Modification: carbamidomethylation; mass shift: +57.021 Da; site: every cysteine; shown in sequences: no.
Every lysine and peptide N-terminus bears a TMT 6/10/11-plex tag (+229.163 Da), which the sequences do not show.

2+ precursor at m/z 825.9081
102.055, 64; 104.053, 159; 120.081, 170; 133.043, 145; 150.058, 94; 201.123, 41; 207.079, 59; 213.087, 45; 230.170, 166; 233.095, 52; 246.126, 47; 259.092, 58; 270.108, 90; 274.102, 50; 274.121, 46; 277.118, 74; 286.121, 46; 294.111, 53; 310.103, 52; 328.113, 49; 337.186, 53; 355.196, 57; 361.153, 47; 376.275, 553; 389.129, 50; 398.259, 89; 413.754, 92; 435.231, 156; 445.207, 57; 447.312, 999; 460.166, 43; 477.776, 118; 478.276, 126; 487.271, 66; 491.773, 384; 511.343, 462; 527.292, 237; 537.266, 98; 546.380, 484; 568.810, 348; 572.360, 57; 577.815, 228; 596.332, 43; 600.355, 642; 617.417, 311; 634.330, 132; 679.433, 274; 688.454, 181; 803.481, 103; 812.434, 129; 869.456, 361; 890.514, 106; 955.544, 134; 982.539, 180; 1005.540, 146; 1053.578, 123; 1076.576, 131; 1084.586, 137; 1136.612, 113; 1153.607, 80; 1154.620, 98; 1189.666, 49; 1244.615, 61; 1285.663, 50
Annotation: 102.06: Imm-E, 104.05: Imm-M, 120.08: Imm-F, 133.04: Imm-C(cam), 150.06: y1, 207.08: y2, 230.17: cleaved tag, 294.11: y3, 398.26: b2, 511.34: b3, 679.43: b5, 955.54: b7, 1084.59: b8, 1244.62: b9
Assignment: PALPAFEECLSGM
Reliability: 99%
Other possibilities: none in contention
Formula: C70[13C]4H116N15[15N]O22S2 | Calculated monoisotopic mass: 1649.7996 Da | Backbone bonds with an ion: 9 of 12 | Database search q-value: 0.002 | Residues whose order the peaks leave open: P1-A2, P4-A5, F6-E7

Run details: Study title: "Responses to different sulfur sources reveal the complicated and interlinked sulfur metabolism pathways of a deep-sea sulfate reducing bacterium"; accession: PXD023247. The biological material was derived from Oceanidesulfovibrio marinus. enzyme=trypsin. The instrument in this experiment was Q Exactive Plus; ions were fragmented by HCD.